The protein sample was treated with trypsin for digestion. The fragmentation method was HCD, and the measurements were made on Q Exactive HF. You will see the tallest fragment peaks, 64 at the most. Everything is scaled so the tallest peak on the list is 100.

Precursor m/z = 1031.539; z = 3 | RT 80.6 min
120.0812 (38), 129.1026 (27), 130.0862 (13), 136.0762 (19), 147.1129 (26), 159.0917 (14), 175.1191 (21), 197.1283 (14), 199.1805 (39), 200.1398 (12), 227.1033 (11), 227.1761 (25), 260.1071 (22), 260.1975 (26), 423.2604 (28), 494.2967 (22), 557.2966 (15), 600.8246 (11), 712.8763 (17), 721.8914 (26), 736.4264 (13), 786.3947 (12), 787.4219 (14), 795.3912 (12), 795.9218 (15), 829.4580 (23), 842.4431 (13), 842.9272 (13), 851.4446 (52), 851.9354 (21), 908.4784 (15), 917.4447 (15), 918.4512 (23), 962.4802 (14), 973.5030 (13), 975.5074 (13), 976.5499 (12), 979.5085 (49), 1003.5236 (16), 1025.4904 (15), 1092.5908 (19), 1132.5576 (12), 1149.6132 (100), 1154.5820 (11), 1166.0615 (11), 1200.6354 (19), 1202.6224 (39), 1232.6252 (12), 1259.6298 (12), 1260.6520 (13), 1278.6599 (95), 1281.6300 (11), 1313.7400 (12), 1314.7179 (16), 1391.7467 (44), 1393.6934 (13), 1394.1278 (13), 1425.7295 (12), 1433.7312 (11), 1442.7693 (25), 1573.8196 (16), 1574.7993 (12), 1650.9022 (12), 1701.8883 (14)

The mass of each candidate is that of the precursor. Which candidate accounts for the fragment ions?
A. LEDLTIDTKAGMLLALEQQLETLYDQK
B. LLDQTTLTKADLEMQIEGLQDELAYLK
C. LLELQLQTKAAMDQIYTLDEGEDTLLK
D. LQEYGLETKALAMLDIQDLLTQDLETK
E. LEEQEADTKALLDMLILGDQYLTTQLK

The peptide is LLDQTTLTKADLEMQIEGLQDELAYLK (B). Match counts for b and y ions: 2 for A, 22 for B, 5 for C, 1 for D and 3 for E.

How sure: confident, 99%
Labelled peaks: 147.1129: y1; 260.1975: y2; 423.2604: y3; 494.2967: y4; 736.4264: y6; 851.4446: y7; 979.5085: y8; 1092.5908: y9; 1149.6132: y10; 1278.6599: y11; 1391.7467: y12; 1154.5820: y20^2; 1433.7312: y25^2; 227.1761: b2; 1200.6354: b11; 600.8246: b11^2; 1313.7400: b12; 1442.7693: b13; 721.8914: b13^2; 1573.8196: b14; 787.4219: b14^2; 1701.8883: b15; 129.1026: y1-H2O; 130.0862: y1-NH3; 962.4802: y8-NH3; 1260.6520: y11-H2O; 1202.6224: y21-NH3^2; 1425.7295: b13-NH3; 712.8763: b13-H2O^2; 842.4431: b15-H2O^2; 842.9272: b15-NH3^2; 199.1805: a2; 200.1398: KA internal; 260.1071: MQ internal; 136.0762: imm Y